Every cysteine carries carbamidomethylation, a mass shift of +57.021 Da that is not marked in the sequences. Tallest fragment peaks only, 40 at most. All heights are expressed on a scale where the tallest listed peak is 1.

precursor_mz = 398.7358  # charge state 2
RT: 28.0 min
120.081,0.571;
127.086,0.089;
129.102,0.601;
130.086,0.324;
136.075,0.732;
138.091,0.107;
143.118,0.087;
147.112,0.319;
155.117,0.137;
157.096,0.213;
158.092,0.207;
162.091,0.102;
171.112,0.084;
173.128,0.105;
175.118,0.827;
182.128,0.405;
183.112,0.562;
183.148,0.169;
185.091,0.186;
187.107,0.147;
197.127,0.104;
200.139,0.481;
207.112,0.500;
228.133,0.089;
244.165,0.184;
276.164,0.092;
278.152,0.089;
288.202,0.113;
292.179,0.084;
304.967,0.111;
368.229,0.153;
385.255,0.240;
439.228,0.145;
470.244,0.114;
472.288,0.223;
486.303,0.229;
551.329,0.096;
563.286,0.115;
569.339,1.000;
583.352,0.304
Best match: QVPSPLR (confidence 0.99)
PTMs: none
Calculated monoisotopic mass: 795.4603 Da
Precursor mass error: -4.1 ppm
Matched intensity: 34%
Bonds covered: 5 of 6
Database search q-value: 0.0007
Protein: Integrator complex subunit 6 (Ints6, Q6PCM2)
Protein positions: 595-601
Organism: Mus musculus
Stretches of unproven order: Q1-V2
Labelled peaks:
y1	175.118
y2	288.202
y3	385.255
y4	472.288
y5	569.339
b2	228.133
y1-17	158.092
y3-17	368.229
y5-18	551.329
y5-18(2+)	276.164
a2	200.139

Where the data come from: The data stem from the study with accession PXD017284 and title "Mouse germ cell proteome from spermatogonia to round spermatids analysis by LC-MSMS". The sample was prepared from Mus musculus. Sample details: material: male germ cells; fraction: fraction 3. Digestion protease: trypsin. Fragmentation: HCD; instrument: Q Exactive HF.